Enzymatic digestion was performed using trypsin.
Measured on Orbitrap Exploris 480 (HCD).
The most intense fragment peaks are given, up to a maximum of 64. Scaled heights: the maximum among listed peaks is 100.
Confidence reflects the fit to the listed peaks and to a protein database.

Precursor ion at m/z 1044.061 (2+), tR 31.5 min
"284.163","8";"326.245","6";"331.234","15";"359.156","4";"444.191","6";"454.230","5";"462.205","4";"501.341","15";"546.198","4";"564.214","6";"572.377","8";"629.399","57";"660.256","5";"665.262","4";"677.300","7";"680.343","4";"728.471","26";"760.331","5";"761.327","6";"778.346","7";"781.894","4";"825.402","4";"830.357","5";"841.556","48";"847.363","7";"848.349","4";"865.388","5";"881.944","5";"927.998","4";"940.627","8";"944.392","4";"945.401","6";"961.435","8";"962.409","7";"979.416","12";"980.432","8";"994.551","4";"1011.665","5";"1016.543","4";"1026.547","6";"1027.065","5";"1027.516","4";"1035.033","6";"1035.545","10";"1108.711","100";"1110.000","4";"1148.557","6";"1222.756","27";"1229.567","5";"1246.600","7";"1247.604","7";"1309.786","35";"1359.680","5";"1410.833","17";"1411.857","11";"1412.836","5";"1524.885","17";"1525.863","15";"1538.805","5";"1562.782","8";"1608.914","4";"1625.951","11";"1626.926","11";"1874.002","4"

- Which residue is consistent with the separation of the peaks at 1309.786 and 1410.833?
  Taking the difference yields 101.047, in agreement with threonine (T), residue mass 101.048.

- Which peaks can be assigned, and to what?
  331.234 y3, 501.341 y5, 572.377 y6, 629.399 y7, 728.471 y8, 841.556 y9, 940.627 y10, 1011.665 y11, 1108.711 y12, 1222.756 y13, 1309.786 y14, 1410.833 y15, 1524.885 y16, 1625.951 y17, 462.205 b4, 677.300 b6, 778.346 b7, 865.388 b8, 979.416 b9, 1246.600 b12, 1359.680 b13, 1608.914 y17-NH3, 927.998 y19-H2O++, 284.163 b3-H2O, 444.191 b4-H2O, 660.256 b6-NH3, 760.331 b7-H2O, 761.327 b7-NH3, 847.363 b8-H2O, 848.349 b8-NH3, 962.409 b9-NH3, 1229.567 b12-NH3, 1035.545 parent-NH3++, 1247.604 b12 13C

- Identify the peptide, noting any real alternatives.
  1. ITSC[+57.0215]TNTSNPAVLVGAGILAK: secure

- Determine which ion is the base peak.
  Assignment for m/z 1108.711: y12, i.e. the last 12 residues (PAVLVGAGILAK), charge 1+.

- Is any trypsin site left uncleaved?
  No, none.